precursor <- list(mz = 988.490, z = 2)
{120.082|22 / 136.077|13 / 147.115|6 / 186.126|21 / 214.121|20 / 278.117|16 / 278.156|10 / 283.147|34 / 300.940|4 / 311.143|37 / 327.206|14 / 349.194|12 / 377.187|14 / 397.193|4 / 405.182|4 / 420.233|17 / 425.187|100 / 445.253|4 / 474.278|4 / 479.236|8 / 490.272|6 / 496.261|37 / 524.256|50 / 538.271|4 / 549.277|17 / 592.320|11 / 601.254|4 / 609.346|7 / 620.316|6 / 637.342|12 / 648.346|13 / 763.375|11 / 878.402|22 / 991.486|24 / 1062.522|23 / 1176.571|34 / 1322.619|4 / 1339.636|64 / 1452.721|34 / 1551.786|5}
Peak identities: 425.187 b3, 1339.636 y12, 524.256 b4, 311.143 b2, 496.261 a4, 1452.721 y13, 283.147 a2, 1176.571 y11, 991.486 y9, 1062.522 y10, 120.082 immonium F, 878.402 y8, 186.126 internal NV-28, 214.121 internal NV, 549.277 y5, 420.233 y4, 278.117 internal YN, 327.206 internal NVI, 377.187 internal YNV, 136.077 immonium Y, 648.346 y6, 637.342 b5, 349.194 y3, 763.375 y7, 278.156 y2, 609.346 a5, 620.316 b5-17, 490.272 internal YNVI, 147.115 y1, 1551.786 y14, 397.193 a3, 1322.619 y12-17
Plausible peptides:
1. FYNVIYNAIDDVEAAMK | firm, 99%
Calculated monoisotopic mass: 1974.9397 Da
Share of listed intensity explained: 94%
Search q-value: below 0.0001
Order not fixed by the main ion series: F1-Y2

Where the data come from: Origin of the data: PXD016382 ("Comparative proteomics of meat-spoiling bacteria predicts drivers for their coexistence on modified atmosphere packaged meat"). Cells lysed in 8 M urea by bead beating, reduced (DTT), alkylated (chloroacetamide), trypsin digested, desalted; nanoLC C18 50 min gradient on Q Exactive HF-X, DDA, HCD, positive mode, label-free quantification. Conditions of this sample: material: bacterial cells; medium: meat simulation medium; time: exponential growth phase. Proteins were proteolysed with trypsin. Fragmentation: HCD; instrument: Q Exactive HF-X.